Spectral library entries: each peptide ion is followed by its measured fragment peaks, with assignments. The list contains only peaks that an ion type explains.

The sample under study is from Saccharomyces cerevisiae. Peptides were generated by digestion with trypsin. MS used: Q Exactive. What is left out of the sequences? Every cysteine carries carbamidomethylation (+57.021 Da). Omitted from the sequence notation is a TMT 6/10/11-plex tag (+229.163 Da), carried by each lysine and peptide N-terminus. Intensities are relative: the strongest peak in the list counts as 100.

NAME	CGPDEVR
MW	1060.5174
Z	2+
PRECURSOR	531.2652
| Product m/z | Int. | ion |
| ----- | ----- | ----- |
| 112.087 | 7 | R-NH3 immonium |
| 158.093 | 16 | y1-NH3 |
| 175.119 | 52 | y1 |
| 230.171 | 100 | cleaved tag |
| 257.161 | 8 | y2-NH3 |
| 270.109 | 5 | int GPD |
| 274.188 | 56 | y2 |
| 342.130 | 5 | int PDE |
| 362.207 | 13 | a1 |
| 385.220 | 3 | y3-H2O |
| 390.202 | 17 | b1 |
| 399.152 | 4 | int GPDE |
| 403.231 | 25 | y3 |
| 447.223 | 18 | b2 |
| 501.231 | 2 | y4-NH3 |
| 655.306 | 5 | y6-NH3 |
| 659.303 | 62 | b4 |
| 672.332 | 14 | y6 |
| 760.351 | 15 | a5 |
| 788.346 | 40 | b5 |
//
Probability correct: 95%

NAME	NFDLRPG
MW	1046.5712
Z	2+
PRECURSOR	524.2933
| Product m/z | Int. | ion |
| ----- | ----- | ----- |
| 112.087 | 15 | R-NH3 immonium |
| 120.081 | 9 | F immonium |
| 173.092 | 59 | y2 |
| 230.171 | 46 | cleaved tag |
| 312.168 | 7 | y3-NH3 |
| 316.219 | 6 | a1 |
| 329.194 | 5 | y3 |
| 344.214 | 22 | b1 |
| 438.252 | 9 | b5++ |
| 442.278 | 86 | y4 |
| 463.288 | 9 | a2 |
| 491.282 | 16 | b2 |
| 515.780 | 2 | precursor-NH3++ |
| 557.306 | 3 | y5 |
| 589.284 | 4 | b3-NH3 |
| 606.310 | 100 | b3 |
| 691.402 | 2 | a4 |
| 704.379 | 3 | y6 |
| 719.396 | 9 | b4 |
| 858.469 | 7 | b5-NH3 |
//
Probability correct: 95%

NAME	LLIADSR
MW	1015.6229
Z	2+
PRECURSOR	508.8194
| Product m/z | Int. | ion |
| ----- | ----- | ----- |
| 112.087 | 6 | R-NH3 immonium |
| 157.109 | 2 | y1-H2O |
| 157.134 | 1 | int IA-CO |
| 158.093 | 11 | y1-NH3 |
| 175.071 | 1 | int DS-CO |
| 175.119 | 20 | y1 |
| 185.129 | 2 | int IA |
| 187.072 | 2 | int AD |
| 199.181 | 3 | int LI-CO |
| 203.067 | 1 | int DS |
| 227.176 | 2 | int LI |
| 230.171 | 46 | cleaved tag |
| 244.141 | 3 | y2-H2O |
| 245.125 | 10 | y2-NH3 |
| 262.152 | 100 | y2 |
| 298.213 | 1 | int LIA |
| 300.156 | 1 | int IAD |
| 315.260 | 11 | a1 |
| 343.255 | 23 | b1 |
| 360.153 | 2 | y3-NH3 |
| 428.345 | 4 | a2 |
| 431.190 | 2 | y4-NH3 |
| 456.339 | 30 | b2 |
| 541.429 | 3 | a3 |
| 561.300 | 2 | y5 |
| 569.424 | 13 | b3 |
| 640.460 | 7 | b4 |
| 674.385 | 5 | y6 |
| 755.488 | 28 | b5 |
//
Probability correct: 98%

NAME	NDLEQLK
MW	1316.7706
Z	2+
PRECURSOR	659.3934
| Product m/z | Int. | ion |
| ----- | ----- | ----- |
| 230.171 | 100 | cleaved tag |
| 316.219 | 3 | a1 |
| 344.214 | 11 | b1 |
| 376.277 | 35 | y1 |
| 459.241 | 37 | b2 |
| 489.361 | 11 | y2 |
| 544.331 | 3 | a3 |
| 572.325 | 13 | b3 |
| 600.394 | 3 | y3-NH3 |
| 617.420 | 10 | y3 |
| 650.386 | 3 | precursor-H2O++ |
| 650.880 | 7 | precursor-NH3++ |
| 673.374 | 6 | a4 |
| 701.368 | 20 | b4 |
| 746.462 | 8 | y4 |
| 801.432 | 5 | a5 |
| 829.426 | 23 | b5 |
| 859.547 | 10 | y5 |
| 914.515 | 2 | a6 |
| 942.509 | 7 | b6 |
| 974.573 | 5 | y6 |
//
Probability correct: 99%

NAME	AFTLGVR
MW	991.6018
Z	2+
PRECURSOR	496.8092
| Product m/z | Int. | ion |
| ----- | ----- | ----- |
| 112.087 | 15 | R-NH3 immonium |
| 120.081 | 32 | F immonium |
| 157.097 | 8 | int GV |
| 157.109 | 3 | y1-H2O |
| 158.093 | 36 | y1-NH3 |
| 171.113 | 2 | int LG |
| 175.119 | 100 | y1 |
| 221.128 | 3 | int FT-CO |
| 230.171 | 84 | cleaved tag |
| 231.113 | 4 | int FT-H2O |
| 249.123 | 3 | int FT |
| 257.162 | 7 | y2-NH3 |
| 270.181 | 3 | int LGV |
| 272.160 | 5 | int TLG |
| 273.213 | 18 | a1 |
| 274.187 | 6 | y2 |
| 301.208 | 29 | b1 |
| 314.183 | 18 | y3-NH3 |
| 331.209 | 6 | y3 |
| 371.228 | 2 | int TLGV |
| 419.229 | 3 | int FTLG |
| 420.282 | 8 | a2 |
| 427.268 | 8 | y4-NH3 |
| 444.294 | 9 | y4 |
| 448.277 | 32 | b2 |
| 487.804 | 7 | precursor-H2O++ |
| 521.329 | 10 | a3 |
| 528.316 | 2 | y5-NH3 |
| 531.315 | 13 | b3-H2O |
| 545.341 | 7 | y5 |
| 549.325 | 66 | b3 |
| 634.416 | 9 | a4 |
| 644.394 | 5 | b4-H2O |
| 662.409 | 27 | b4 |
| 692.409 | 19 | y6 |
| 701.415 | 3 | b5-H2O |
| 719.430 | 90 | b5 |
| 790.499 | 7 | a6 |
| 818.502 | 4 | b6 |
//
Probability correct: 99%

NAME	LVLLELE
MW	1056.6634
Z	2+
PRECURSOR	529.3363
| Product m/z | Int. | ion |
| ----- | ----- | ----- |
| 148.061 | 34 | y1 |
| 230.171 | 62 | cleaved tag |
| 243.134 | 5 | y2-H2O |
| 261.146 | 13 | y2 |
| 315.261 | 15 | a1 |
| 343.255 | 42 | b1 |
| 442.324 | 57 | b2 |
| 555.408 | 100 | b3 |
| 640.494 | 5 | a4 |
| 668.492 | 48 | b4 |
| 769.542 | 8 | a5 |
| 797.535 | 39 | b5 |
//
Probability correct: 99%